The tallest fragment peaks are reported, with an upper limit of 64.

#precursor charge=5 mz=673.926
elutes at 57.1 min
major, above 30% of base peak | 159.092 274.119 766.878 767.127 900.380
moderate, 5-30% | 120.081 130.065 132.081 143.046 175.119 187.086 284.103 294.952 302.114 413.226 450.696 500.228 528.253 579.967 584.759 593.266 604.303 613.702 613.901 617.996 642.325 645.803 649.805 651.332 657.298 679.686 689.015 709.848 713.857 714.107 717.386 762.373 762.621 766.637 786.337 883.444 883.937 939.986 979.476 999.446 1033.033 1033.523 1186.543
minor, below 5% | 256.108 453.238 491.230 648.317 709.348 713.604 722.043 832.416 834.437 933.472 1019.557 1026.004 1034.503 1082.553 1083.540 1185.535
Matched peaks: 175.119: y1 +R, 413.226: y3 +HT, 528.253: y4 +D, 657.298: y5 +E, 786.337: y6 +E, 900.380: y7 +N, 450.696: y7^2, 999.446: y8 +V, 500.228: y8^2, 1185.535: y9 +W, 593.266: y9^2, 649.805: y10^2 +I, 302.114: b2 +DW, 491.230: y8-H2O^2, 584.759: y9-NH3^2, 284.103: b2-H2O, 274.119: a2, 120.081: immonium F, 159.092: immonium W, 1186.543: y9 isotope
Peptide: DWPDARGIWHNNEKSFLIWVNEEDHTR isolated at M+1
Match confidence: 80%
Measured neutral mass: 3364.594 Da (M+1 peak)

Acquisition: The sample was obtained from Homo sapiens. Proteolysis was carried out with trypsin. Precursor fragmentation: HCD.